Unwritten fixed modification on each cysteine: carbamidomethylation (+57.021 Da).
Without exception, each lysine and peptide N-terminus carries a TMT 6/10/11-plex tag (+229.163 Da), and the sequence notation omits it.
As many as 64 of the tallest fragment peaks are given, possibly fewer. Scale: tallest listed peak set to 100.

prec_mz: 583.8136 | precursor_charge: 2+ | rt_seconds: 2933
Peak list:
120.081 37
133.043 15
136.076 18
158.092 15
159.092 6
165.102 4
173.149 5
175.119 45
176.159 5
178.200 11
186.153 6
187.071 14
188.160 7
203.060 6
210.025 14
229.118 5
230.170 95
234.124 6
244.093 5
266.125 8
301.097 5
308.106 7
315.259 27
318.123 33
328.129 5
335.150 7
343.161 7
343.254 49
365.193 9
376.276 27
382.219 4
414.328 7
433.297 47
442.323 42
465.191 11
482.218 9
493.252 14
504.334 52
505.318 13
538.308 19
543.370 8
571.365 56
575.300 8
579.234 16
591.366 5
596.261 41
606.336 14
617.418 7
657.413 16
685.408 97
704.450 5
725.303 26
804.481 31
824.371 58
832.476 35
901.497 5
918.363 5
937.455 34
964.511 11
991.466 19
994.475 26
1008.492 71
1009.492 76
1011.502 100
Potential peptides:
1. LVENFCR (0.99)
Theoretical neutral mass: 1165.6117 Da | Mass error: +0.8 ppm | Bonds covered: 6 of 6 | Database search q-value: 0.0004 | Protein's organism: Mus musculus | Measured neutral mass: 1165.613 Da | Order not shown by the fragments: none
Peaks accounted for:
| m/z | ion |
|---|---|
| 175.119 | y1 |
| 335.150 | y2 |
| 482.218 | y3 |
| 596.261 | y4 |
| 725.303 | y5 |
| 824.371 | y6 |
| 343.254 | b1 |
| 442.323 | b2 |
| 571.365 | b3 |
| 685.408 | b4 |
| 832.476 | b5 |
| 158.092 | y1-NH3 |
| 318.123 | y2-NH3 |
| 465.191 | y3-NH3 |
| 579.234 | y4-NH3 |
| 315.259 | a1 |
| 414.328 | a2 |
| 543.370 | a3 |
| 657.413 | a4 |
| 804.481 | a5 |
| 575.300 | parent-NH3(2+) |
| 229.118 | int. VE |
| 244.093 | int. EN |
| 308.106 | int. FC |
| 343.161 | int. VEN |
| 120.081 | immonium F |
| 133.043 | immonium C(cam) |
| 230.170 | whole tag |

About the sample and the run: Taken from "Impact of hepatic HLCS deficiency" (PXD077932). The sample comes from Mus musculus. Conditions of this sample: run type: fraction series; material: liver; genotype: Hlcs floxed; time: 24 h fasted; tmt mix: eGFP-injected control and iCre-injected Hlcs liver knockout; fraction: 3. Proteolytic enzyme: trypsin. Peptides were fragmented with HCD and the spectra were recorded on Orbitrap Fusion Lumos.